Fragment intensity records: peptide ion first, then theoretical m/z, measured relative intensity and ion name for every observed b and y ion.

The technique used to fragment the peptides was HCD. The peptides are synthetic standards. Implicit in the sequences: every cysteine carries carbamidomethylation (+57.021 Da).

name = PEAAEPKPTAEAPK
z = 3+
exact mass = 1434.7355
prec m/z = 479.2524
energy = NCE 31
| mass/charge | abundance | annotation |
| ----- | ----- | ----- |
| 147.113 | 9 | y1 |
| 227.103 | 42 | b2 |
| 244.166 | 42 | y2 |
| 258.145 | 1 | y5++ |
| 298.140 | 31 | b3 |
| 315.203 | 16 | y3 |
| 357.195 | 57 | y7++ |
| 362.187 | 3 | b7++ |
| 369.177 | 22 | b4 |
| 410.714 | 2 | b8++ |
| 421.243 | 3 | y8++ |
| 444.245 | 3 | y4 |
| 469.769 | 36 | y9++ |
| 496.756 | 3 | b10++ |
| 498.219 | 49 | b5 |
| 515.282 | 10 | y5 |
| 534.290 | 1 | y10++ |
| 561.277 | 7 | b11++ |
| 569.809 | 9 | y11++ |
| 595.272 | 12 | b6 |
| 596.796 | 7 | b12++ |
| 605.327 | 51 | y12++ |
| 616.330 | 16 | y6 |
| 669.849 | 47 | y13++ |
| 713.383 | 100 | y7 |
| 723.367 | 4 | b7 |
| 841.478 | 2 | y8 |
| 938.531 | 13 | y9 |
| 1121.547 | 1 | b11 |
| 1138.610 | 1 | y11 |
| 1192.584 | 1 | b12 |
//

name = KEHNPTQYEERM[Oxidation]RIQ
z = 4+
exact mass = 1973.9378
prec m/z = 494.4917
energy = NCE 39
| mass/charge | abundance | annotation |
| ----- | ----- | ----- |
| 147.076 | 100 | y1 |
| 255.127 | 10 | b4++ |
| 258.145 | 3 | b2 |
| 303.653 | 3 | b5++ |
| 354.177 | 4 | b6++ |
| 395.204 | 26 | b3 |
| 416.262 | 8 | y3 |
| 418.206 | 5 | b7++ |
| 424.724 | 10 | y6++ |
| 489.245 | 12 | y7++ |
| 509.247 | 19 | b4 |
| 563.297 | 7 | y4 |
| 570.777 | 14 | y8++ |
| 610.297 | 18 | b14+++ |
| 616.288 | 8 | y14+++ |
| 634.806 | 20 | y9++ |
| 685.330 | 14 | y10++ |
| 733.856 | 6 | y11++ |
//

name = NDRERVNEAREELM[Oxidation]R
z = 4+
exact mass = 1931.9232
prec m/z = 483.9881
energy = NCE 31
| mass/charge | abundance | annotation |
| ----- | ----- | ----- |
| 175.119 | 23 | y1 |
| 230.077 | 2 | b2 |
| 322.154 | 8 | y2 |
| 336.165 | 18 | b5++ |
| 386.178 | 3 | b3 |
| 414.210 | 18 | b10+++ |
| 425.216 | 4 | y6++ |
| 435.238 | 15 | y3 |
| 442.720 | 14 | b7++ |
| 457.224 | 23 | b11+++ |
| 460.735 | 77 | y7++ |
| 473.577 | 13 | y11+++ |
| 500.238 | 33 | b12+++ |
| 507.242 | 100 | b8++ |
| 515.221 | 7 | b4 |
| 516.591 | 13 | y12+++ |
| 525.256 | 9 | y8++ |
| 537.933 | 18 | b13+++ |
| 542.760 | 16 | b9++ |
| 564.281 | 6 | y4 |
| 582.277 | 19 | y9++ |
| 586.944 | 24 | b14+++ |
| 606.967 | 3 | y14+++ |
| 631.812 | 7 | y10++ |
| 693.324 | 4 | y5 |
//

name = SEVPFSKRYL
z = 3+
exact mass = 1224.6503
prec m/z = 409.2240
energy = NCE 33
| mass/charge | abundance | annotation |
| ----- | ----- | ----- |
| 132.102 | 3 | y1 |
| 217.082 | 37 | b2 |
| 295.165 | 1 | y2 |
| 316.150 | 1 | b3 |
| 333.700 | 3 | y5++ |
| 407.235 | 18 | y6++ |
| 413.203 | 1 | b4 |
| 451.266 | 7 | y3 |
| 455.761 | 100 | y7++ |
| 505.295 | 7 | y8++ |
| 579.361 | 12 | y4 |
| 666.393 | 83 | y5 |
| 813.462 | 77 | y6 |
| 910.515 | 32 | y7 |
//